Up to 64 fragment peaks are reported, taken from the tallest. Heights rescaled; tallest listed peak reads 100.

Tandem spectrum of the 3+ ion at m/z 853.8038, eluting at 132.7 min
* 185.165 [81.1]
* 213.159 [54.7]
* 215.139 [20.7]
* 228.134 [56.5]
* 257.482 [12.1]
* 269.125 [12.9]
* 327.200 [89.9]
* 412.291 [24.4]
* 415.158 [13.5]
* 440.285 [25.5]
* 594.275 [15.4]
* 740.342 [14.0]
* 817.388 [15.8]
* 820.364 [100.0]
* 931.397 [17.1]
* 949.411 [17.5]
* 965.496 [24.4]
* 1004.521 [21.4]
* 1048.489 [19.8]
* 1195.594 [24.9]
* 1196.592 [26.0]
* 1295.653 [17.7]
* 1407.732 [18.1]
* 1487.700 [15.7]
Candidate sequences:
* VINLIEGGKDIIVTEANKQDYVK | 90%
Modified residues: none; Mass error: -2.3 ppm; Cleavages seen: 6 of 22; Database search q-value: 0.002; Organism: Saccharomyces cerevisiae; Neutral mass: 2558.390 Da; Order not fixed by the main ion series: V1-I2, I5-I11, I12-V13, T14-E15, A16-K23
Fragment annotation: y8 965.496, y10 +TE 1195.594, y12 +IV 1407.732, b2 +VI 213.159, b3 +N 327.200, b4 +L 440.285, a2 185.165, a4 412.291, internal-IN 228.134, y10 M+1 1196.592

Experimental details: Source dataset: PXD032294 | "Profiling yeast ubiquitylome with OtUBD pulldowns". This one is from Saccharomyces cerevisiae. Sample details: material: whole cell lysate, affinity pulldown eluate; medium: YPD; time: mid-exponential phase. The proteins were cleaved with trypsin. MS/MS acquired on Q Exactive.